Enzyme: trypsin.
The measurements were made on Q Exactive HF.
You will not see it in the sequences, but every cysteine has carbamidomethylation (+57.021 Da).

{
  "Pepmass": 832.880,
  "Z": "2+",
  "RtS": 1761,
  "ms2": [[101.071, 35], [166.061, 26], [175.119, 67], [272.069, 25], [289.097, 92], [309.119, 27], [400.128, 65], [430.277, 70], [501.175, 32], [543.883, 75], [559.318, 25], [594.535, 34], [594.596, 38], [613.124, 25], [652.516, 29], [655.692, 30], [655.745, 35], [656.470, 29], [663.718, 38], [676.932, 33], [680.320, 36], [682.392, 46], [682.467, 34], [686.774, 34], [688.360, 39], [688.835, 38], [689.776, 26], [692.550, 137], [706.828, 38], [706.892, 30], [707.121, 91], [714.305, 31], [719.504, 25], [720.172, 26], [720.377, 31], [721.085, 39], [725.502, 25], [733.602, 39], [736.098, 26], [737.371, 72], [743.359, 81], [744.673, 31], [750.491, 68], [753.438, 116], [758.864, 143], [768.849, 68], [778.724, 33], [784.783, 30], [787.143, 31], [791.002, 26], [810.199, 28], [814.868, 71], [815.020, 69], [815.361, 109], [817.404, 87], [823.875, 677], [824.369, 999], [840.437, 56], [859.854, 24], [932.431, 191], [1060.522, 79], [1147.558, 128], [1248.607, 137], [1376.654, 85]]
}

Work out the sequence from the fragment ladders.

Precursor record: m/z 832.880 | charge 2+ | neutral mass 1663.745 Da.

y ladder, read from the C-terminal end, beginning with water plus a proton (19.018):
y1 175.119: +156.101 = R
y? 430.277: +255.158 = a mass that would fit R + V
y? 559.318: +129.041 = E
y? 688.360: +129.042 = E
y? 817.404: +129.044 = E
y? 932.431: +115.027 = D
y? 1060.522: +128.091 = K
y? 1147.558: +87.036 = S
y? 1248.607: +101.049 = T
y? 1376.654: +128.047 = Q
Step from the final y ion to the whole peptide (MH+): 288.10 = a mass that would fit C(+57.02) + Q

Putting the steps together: <gap 288.10>QTSKDEEE<gap 255.158>R. This is not a full sequence.

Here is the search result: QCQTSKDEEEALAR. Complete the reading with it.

Gap 288.10 -> QC[Carbamidomethyl] (288.089)
Gap 255.158 -> ALA (255.158)
Total: 1663.747 Da calculated, 1663.745 Da from the precursor.

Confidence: 0.99
Peaks accounted for:
ion	m/z
a1	101.071
y1	175.119
b2-NH3	272.069
b2	289.097
b3-NH3	400.128
y4	430.277
b4-NH3	501.175
y5	559.318
y12-NH3++	680.320
y6	688.360
y12++	688.835
y13++	768.849
y7	817.404
precursor-H2O++	823.875
precursor-NH3++	824.369
y8	932.431
y9	1060.522
y10	1147.558
y11	1248.607
y12	1376.654